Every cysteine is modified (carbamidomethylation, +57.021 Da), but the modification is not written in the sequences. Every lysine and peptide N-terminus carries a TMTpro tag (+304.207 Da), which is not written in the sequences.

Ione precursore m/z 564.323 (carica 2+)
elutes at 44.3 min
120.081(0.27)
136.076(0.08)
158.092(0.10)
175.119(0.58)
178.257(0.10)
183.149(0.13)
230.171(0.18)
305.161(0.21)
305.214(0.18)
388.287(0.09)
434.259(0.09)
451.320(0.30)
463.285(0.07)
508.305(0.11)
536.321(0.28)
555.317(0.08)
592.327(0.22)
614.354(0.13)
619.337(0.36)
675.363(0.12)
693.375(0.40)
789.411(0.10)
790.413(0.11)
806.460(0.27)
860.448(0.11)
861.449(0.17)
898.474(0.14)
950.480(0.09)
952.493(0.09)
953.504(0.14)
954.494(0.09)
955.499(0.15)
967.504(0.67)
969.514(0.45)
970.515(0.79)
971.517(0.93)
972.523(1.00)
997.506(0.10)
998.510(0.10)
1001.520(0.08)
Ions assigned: 175.119 -> y1, 536.321 -> y4, 463.285 -> b2, 592.327 -> b3, 693.375 -> b4, 806.460 -> b5, 158.092 -> y1-NH3, 305.161 -> y2-NH3, 675.363 -> b4-H2O, 555.317 -> parent-H2O^2, 120.081 -> immonium F, 305.214 -> intact tag
Candidates, best first:
1. SAETLFR (prob. 0.99)
Molecular formula: C44[13C]7H83N11[15N]2O15 | Calculated mass: 1126.6307 Da | Order taken from the database: S1-A2

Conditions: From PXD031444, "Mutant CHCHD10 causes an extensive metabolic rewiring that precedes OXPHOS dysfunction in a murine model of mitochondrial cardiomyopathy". The sample analysed here came from Mus musculus. Conditions of this sample: material: heart. Protease for the digest: trypsin. Spectra were acquired by HCD fragmentation; the instrument was Orbitrap Fusion Lumos.